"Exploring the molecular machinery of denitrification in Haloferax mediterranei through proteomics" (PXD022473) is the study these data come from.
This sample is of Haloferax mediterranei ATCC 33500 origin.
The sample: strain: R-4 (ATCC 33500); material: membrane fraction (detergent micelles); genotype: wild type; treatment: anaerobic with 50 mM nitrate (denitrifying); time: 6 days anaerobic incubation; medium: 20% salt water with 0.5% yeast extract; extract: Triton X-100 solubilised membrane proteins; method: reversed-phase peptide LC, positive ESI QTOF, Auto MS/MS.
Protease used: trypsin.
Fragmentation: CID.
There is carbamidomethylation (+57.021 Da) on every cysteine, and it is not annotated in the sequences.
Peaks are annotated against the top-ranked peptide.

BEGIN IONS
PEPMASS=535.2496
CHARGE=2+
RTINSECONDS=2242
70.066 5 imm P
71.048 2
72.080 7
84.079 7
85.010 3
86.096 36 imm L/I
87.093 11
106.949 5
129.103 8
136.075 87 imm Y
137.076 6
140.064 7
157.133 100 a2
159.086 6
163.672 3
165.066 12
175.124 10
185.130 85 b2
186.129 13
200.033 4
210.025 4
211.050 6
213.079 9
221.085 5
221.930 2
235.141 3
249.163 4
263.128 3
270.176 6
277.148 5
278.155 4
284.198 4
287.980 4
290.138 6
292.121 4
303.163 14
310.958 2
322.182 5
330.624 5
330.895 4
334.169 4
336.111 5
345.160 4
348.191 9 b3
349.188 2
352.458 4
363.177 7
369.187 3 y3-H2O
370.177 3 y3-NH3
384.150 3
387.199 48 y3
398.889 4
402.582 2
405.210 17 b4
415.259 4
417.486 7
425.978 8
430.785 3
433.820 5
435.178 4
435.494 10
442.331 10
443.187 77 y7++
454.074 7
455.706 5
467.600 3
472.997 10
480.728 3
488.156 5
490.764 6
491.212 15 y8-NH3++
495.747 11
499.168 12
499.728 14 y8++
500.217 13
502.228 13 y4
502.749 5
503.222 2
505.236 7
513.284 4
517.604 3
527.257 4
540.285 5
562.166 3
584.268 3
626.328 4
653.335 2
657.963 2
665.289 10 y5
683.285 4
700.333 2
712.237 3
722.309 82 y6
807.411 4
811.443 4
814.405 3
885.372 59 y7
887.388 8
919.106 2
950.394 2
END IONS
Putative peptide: ALYGYDPDR (confidence 99%)
Mods: none
Elemental formula: C48H68N12O16
Theoretical neutral mass: 1068.4876 Da
Backbone bonds with an ion: 6 of 8
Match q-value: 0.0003
Order taken from the database: P7-R9